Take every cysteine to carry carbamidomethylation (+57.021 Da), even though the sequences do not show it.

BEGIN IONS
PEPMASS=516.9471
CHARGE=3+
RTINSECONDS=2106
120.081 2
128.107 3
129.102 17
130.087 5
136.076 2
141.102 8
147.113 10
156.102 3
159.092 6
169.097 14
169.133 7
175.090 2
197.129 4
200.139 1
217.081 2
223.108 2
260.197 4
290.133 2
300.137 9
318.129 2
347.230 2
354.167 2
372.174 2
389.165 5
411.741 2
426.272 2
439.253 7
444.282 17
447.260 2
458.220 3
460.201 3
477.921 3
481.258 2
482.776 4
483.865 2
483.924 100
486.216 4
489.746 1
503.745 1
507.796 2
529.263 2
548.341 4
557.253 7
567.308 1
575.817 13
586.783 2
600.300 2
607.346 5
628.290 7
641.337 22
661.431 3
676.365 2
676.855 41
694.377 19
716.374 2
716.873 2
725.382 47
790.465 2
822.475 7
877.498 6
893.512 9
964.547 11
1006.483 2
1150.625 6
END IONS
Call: VPAMWAAKSYPSLK
Match confidence: confident, 99%
Molecular formula: C73H113N17O18S
Theoretical neutral mass: 1547.8170 Da
Precursor mass error: +1.6 ppm
Explained intensity: 88%
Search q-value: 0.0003
Residues the ladder does not order: none
Assigned peaks: 129.102 y1-H2O; 130.087 y1-NH3; 136.076 Y immonium; 141.102 internal-PA-CO; 147.113 y1; 159.092 W immonium; 169.097 internal-PA; 169.133 a2; 197.129 b2; 200.139 internal-AK; 260.197 y2; 290.133 internal-MW-CO; 300.137 internal-PAM; 318.129 internal-MW; 347.230 y3; 389.165 internal-AMW; 411.741 y7(2+); 426.272 y4-H2O; 444.282 y4; 447.260 y8(2+); 460.201 internal-AMWA; 482.776 y9(2+); 483.924 y13(3+); 486.216 internal-PAMW; 557.253 internal-PAMWA; 567.308 y10-NH3(2+); 575.817 y10(2+); 607.346 y5; 628.290 internal-PAMWAA; 641.337 y11(2+); 676.365 y6-H2O; 676.855 y12(2+); 694.377 y6; 716.374 y13-H2O(2+); 716.873 y13-NH3(2+); 725.382 y13(2+); 822.475 y7; 893.512 y8; 964.547 y9; 1150.625 y10

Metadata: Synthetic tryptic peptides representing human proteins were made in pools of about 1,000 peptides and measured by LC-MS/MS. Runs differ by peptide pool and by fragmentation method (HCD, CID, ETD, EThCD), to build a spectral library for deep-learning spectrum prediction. Conditions of this sample: run type: standard; material: synthetic tryptic peptide pool. Spectra from Orbitrap Fusion ETD, fragmentation method HCD. The peptides are synthetic standards.